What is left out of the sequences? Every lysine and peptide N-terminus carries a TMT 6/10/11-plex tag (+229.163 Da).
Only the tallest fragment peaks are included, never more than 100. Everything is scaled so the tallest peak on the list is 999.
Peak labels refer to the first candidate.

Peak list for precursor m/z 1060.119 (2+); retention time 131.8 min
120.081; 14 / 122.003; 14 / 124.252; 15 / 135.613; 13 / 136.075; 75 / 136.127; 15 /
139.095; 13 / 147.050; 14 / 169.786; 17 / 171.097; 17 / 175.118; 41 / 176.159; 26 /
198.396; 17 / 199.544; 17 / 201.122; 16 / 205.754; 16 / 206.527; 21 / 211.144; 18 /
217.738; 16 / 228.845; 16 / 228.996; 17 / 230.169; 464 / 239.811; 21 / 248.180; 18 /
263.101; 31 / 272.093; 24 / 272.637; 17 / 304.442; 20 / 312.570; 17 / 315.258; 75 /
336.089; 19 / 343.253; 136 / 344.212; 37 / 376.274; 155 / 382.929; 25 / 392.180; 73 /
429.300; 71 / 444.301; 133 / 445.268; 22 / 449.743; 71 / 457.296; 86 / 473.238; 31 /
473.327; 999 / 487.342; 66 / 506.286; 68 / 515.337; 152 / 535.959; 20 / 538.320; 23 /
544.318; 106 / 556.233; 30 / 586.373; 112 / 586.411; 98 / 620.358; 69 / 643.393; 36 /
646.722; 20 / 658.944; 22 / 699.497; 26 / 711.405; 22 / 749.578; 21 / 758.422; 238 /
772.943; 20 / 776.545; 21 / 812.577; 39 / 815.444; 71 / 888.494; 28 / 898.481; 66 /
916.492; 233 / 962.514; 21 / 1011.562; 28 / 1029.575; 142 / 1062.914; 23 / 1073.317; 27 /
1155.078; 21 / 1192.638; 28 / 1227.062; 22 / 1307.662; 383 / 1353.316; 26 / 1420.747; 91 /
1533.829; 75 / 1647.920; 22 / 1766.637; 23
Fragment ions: 376.27 [y1 +K] | 473.33 [y2 +P] | 586.41 [y3 +I] | 699.50 [y4 +L] | 812.58 [y5 +I] | 343.25 [b1 +L] | 444.30 [b2 +T] | 515.34 [b3 +A] | 586.37 [b4 +A] | 643.39 [b5 +G] | 758.42 [b6 +D] | 815.44 [b7 +G] | 916.49 [b8 +T] | 1029.58 [b9 +L] | 1192.64 [b10 +Y] | 1307.66 [b11 +D] | 1420.75 [b12 +I] | 1533.83 [b13 +L] | 898.48 [b8-H2O] | 1011.56 [b9-H2O] | 315.26 [a1] | 487.34 [a3] | 888.49 [a8] | 211.14 [internal IP] | 392.18 [internal LYD] | 136.08 [imm(Y)] | 230.17 [cleaved tag]
Ranking:
1) LTAAGDGTLYDILIPK, probability 0.99
Modifications: only the fixed ones | Elemental formula: C92[13C]8H165N19[15N]2O28 | Theoretical neutral mass: 2118.2342 Da | Bond coverage: 15 of 15 | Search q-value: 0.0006 | Protein match: Rab3 GTPase-activating protein catalytic subunit (Rab3GAP1, Q9VQ26) | Neutral mass: 2118.223 Da

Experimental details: Biological source: Drosophila melanogaster. Experimental condition: run type: fraction series; strain: w1118; material: thorax (skeletal muscle), male; mixed conditions: age 1 week and 8 weeks; fraction: 4. The peptides come from proteins digested with trypsin. Note that the data were acquired on Orbitrap Fusion with HCD fragmentation.